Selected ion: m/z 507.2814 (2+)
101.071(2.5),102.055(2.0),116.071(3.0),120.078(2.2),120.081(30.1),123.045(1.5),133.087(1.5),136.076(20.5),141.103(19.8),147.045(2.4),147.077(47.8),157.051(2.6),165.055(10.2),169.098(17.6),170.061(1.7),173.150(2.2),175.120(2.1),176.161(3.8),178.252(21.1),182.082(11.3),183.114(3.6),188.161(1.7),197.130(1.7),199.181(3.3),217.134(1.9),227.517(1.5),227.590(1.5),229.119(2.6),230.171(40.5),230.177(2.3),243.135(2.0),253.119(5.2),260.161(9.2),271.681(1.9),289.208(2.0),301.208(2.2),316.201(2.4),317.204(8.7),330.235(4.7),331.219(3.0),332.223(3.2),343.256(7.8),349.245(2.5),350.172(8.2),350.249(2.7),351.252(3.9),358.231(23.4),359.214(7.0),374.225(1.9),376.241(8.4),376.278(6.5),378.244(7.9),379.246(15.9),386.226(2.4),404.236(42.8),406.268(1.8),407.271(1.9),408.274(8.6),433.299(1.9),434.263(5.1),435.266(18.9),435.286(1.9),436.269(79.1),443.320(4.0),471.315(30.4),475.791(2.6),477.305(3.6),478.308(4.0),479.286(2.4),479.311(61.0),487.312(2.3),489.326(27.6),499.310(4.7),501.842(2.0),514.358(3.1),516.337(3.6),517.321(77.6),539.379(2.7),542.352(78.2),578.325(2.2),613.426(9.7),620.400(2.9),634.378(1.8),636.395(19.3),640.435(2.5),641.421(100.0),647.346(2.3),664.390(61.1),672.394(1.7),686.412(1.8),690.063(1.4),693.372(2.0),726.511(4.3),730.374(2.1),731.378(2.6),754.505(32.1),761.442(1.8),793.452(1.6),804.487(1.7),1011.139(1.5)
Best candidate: (tmt)-SSIFPAY
Confidence: 98%
Molecular formula: C46[13C]4H73N8[15N]O13 | Explained intensity: 33% | Bond coverage: 6 of 6 | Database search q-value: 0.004 | Precursor neutral mass: 1012.548 Da | Cleavage: one end was not made by the enzyme | Residues whose order the peaks leave open: none
Labelled peaks: 120.081: immonium F | 136.076: immonium Y | 182.082: y1 | 230.171: tag ion | 253.119: y2 | 289.208: a1 | 317.204: b1 | 350.172: y3 | 376.241: a2 | 386.226: b2-H2O | 404.236: b2 | 489.326: a3 | 499.310: b3-H2O | 517.321: b3 | 636.395: a4 | 664.390: b4 | 761.442: b5

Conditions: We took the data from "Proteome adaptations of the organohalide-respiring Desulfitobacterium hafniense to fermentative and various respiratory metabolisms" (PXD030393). The sample was sourced from Desulfitobacterium hafniense DCB-2. Conditions of this sample: strain: DCB-2; material: cells; extract: OFF-Gel peptide fraction; fraction: 06. The digest was prepared with trypsin. MS2 spectra: HCD, acquired on Orbitrap Fusion Lumos.